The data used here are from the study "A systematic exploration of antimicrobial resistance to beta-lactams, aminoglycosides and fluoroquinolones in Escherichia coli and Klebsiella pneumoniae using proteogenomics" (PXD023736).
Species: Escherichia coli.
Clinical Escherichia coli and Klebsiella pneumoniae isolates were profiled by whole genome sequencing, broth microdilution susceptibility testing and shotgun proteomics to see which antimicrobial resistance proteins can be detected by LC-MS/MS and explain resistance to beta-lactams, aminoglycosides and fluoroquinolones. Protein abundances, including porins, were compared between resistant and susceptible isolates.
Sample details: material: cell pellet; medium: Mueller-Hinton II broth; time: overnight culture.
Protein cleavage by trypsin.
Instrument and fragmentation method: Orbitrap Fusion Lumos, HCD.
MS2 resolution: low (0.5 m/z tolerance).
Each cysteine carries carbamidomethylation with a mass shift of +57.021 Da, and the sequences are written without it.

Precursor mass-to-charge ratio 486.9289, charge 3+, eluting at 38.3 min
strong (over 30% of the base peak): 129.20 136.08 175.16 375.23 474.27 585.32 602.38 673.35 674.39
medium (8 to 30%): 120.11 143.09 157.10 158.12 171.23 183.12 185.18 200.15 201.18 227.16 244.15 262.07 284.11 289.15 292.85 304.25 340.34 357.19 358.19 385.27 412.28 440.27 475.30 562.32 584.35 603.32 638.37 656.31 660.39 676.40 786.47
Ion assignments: y1 +R = 175.16 | y2 +E = 304.25 | y3 +A = 375.23 | y4 +V = 474.27 | y5 +Q = 602.38 | b2 +IG = 171.23 | b3 +L = 284.11 | b4 +T = 385.27 | y1-H2O = 157.10 | y5-H2O = 584.35 | y5-NH3 = 585.32 | a2 or b3++ = 143.09 | y7 or b7 = 786.47 | y4 M+1 = 475.30 | y5 M+1 = 603.32
Rank 1: IGLTCQLAQVAER, probability 0.99
Precursor mass error: -0.8 ppm; Taxon: Escherichia coli; Order not shown by the fragments: I1-G2, C5-A8